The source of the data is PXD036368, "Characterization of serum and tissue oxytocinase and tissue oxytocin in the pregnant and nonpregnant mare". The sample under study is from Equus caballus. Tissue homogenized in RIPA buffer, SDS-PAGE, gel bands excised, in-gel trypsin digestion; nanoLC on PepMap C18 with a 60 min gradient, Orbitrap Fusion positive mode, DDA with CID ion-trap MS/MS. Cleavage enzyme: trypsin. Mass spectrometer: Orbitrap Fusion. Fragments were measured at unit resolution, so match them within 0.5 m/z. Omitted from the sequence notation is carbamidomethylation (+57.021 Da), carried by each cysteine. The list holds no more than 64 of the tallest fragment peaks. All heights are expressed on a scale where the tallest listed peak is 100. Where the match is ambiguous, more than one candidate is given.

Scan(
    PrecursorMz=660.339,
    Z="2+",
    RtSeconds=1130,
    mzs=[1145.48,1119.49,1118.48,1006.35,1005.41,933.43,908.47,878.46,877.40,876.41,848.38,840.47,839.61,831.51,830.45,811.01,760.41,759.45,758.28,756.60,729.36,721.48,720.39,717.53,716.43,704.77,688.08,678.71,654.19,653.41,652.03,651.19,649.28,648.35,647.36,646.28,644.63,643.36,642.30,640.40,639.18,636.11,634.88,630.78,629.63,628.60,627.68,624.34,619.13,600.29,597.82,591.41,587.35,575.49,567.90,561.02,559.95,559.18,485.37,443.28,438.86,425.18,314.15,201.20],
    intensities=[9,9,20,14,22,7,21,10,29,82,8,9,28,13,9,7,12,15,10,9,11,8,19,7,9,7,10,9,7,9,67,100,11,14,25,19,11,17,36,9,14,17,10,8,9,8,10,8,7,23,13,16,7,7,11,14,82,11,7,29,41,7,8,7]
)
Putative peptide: NVRDDEGFIVR
Est. probability: 75%
Alternative assignments: TVIEPM(+15.99)ASEGLR selected as M+1, probability 5%
Interpreted peaks under the best match: [(591.41, "y5"), (720.39, "y6"), (485.37, "b4"), (600.29, "b5"), (729.36, "b6"), (1145.48, "b10"), (651.19, "precursor-H2O++"), (721.48, "y6 13C")]